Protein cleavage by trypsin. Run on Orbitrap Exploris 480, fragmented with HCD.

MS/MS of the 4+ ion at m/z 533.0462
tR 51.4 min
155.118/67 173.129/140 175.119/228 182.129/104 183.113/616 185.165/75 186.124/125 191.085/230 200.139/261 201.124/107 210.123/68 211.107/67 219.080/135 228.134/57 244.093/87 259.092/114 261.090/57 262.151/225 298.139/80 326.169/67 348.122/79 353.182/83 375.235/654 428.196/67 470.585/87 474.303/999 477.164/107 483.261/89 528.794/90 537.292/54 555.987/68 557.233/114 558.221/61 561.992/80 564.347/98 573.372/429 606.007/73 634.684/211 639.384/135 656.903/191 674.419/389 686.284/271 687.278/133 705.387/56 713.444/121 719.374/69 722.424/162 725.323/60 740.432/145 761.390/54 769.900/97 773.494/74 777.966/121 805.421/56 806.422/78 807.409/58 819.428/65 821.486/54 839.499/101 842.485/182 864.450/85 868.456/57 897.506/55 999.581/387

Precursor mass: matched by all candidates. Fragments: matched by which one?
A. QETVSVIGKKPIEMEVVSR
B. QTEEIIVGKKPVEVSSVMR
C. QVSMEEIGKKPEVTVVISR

Pick C, QVSMEEIGKKPEVTVVISR. How many b and y ions does each candidate match? 2 for A, 3 for B and 16 for C.

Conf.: 99%
Peak identities:
mz,ion
173.129,internal-VT-CO
175.119,y1+
183.113,internal-VT-H2O
186.124,internal-GK
191.085,internal-SM-CO
200.139,a2+
201.124,internal-VT
210.123,b2-H2O+
211.107,b2-NH3+
219.080,internal-SM
228.134,b2+
259.092,internal-EE
261.090,internal-ME
262.151,y2+
298.139,b3-NH3+
326.169,internal-PEV
348.122,internal-SME
375.235,y3+
428.196,b4-H2O+
474.303,y4+
477.164,internal-SMEE
528.794,precursor-NH3++++
557.233,b5-H2O+
558.221,b5-NH3+
561.992,y15+++
564.347,y10++
573.372,y5+
634.684,y17+++
656.903,y12++
674.419,y6+
686.284,b6-H2O+
713.444,y13++
719.374,b13-H2O++
769.900,b14-H2O++
773.494,y7+
777.966,y14++
819.428,b15-H2O++
842.485,y15++
999.581,y9+